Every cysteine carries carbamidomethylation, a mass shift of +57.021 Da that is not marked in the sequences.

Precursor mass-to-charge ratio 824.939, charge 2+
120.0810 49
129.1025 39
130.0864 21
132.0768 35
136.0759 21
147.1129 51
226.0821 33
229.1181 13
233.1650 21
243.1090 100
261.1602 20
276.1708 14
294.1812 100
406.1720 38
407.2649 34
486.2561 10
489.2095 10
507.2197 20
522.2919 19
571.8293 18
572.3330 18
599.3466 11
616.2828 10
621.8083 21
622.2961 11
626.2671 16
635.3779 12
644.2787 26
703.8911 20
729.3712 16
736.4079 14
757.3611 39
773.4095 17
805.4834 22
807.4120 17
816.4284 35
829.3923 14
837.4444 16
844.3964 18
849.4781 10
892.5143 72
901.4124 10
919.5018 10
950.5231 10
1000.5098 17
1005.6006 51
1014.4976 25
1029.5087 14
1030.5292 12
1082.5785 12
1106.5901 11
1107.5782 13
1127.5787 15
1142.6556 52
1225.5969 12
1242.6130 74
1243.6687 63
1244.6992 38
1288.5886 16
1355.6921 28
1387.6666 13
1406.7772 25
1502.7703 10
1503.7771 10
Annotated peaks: 147.11 y1 +K, 294.18 y2 +F, 407.26 y3 +I, 522.29 y4 +D, 635.38 y5 +L, 805.48 y7 +GL, 892.51 y8 +S, 1005.60 y9 +L, 1142.66 y10 +H, 571.83 y10++, 1406.78 y12 +YT, 703.89 y12++, 243.11 b2 +NQ, 406.17 b3 +Y, 507.22 b4 +T, 644.28 b5 +H, 757.36 b6 +L, 844.40 b7 +S, 901.41 b8 +G, 1014.50 b9 +L, 1127.58 b10 +L, 1242.61 b11 +D, 621.81 b11++, 1355.69 b12 +I, 1502.77 b13 +F, 129.10 y1-H2O, 130.09 y1-NH3, 276.17 y2-H2O, 226.08 b2-NH3, 489.21 b4-H2O, 626.27 b5-H2O, 1225.60 b11-NH3, 616.28 a5, 729.37 a6, 816.43 precursor-NH3++, 229.12 int LD, 233.17 int IF-CO, 261.16 int IF, 120.08 imm(F), 136.08 imm(Y), 572.33 y10++ isotope, 1503.78 b13 isotope
Sequence: NQYTHLSGLLDIFK (secure, 99%)
Mods: none
Calculated monoisotopic mass: 1647.8621 Da
Matched intensity: 77%
Cleavages seen: 12 of 13
Protein match: Rab3 GTPase-activating protein catalytic subunit (RAB3GAP1, Q15042)
Species: Homo sapiens

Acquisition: The origin of the sample is Homo sapiens. Conditions of this sample: run type: fraction series; strain: Hep3B; material: cells; health: hepatocellular carcinoma; method: Q Exactive, data-dependent LC-MS/MS; fraction: fraction 19. Ions fragmented via HCD.